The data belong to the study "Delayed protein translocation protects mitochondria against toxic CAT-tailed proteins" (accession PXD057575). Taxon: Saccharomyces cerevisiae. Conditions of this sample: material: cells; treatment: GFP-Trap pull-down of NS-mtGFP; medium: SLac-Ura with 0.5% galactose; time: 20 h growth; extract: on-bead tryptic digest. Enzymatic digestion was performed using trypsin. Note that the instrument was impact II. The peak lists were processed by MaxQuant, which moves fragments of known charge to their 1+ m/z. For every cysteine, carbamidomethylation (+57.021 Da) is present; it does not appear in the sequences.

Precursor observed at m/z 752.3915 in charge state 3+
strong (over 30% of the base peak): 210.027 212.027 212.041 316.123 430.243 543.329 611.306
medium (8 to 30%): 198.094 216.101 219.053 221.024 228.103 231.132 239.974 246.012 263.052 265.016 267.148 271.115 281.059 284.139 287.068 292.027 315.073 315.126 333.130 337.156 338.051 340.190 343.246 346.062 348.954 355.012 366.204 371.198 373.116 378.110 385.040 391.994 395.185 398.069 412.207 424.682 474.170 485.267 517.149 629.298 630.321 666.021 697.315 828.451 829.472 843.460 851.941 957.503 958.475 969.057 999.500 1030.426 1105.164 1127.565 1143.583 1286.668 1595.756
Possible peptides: {"GLSLEEIQELWEEGVLPWK": "90%"}
Mods: none | Chemical formula: C105H159N23O32 | Mass error: +0.2 ppm | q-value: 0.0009 | From protein: Galactose transporter (GAL2, P13181) | Observed mass: 2254.153 Da | Residues whose order the peaks leave open: G1-E9, E12-V15, P17-K19
What each peak is:
430.243: y3
543.329: y4
957.503: y8
1143.583: y9
999.500: b9
611.306: b6-H2O
1595.756: b14-H2O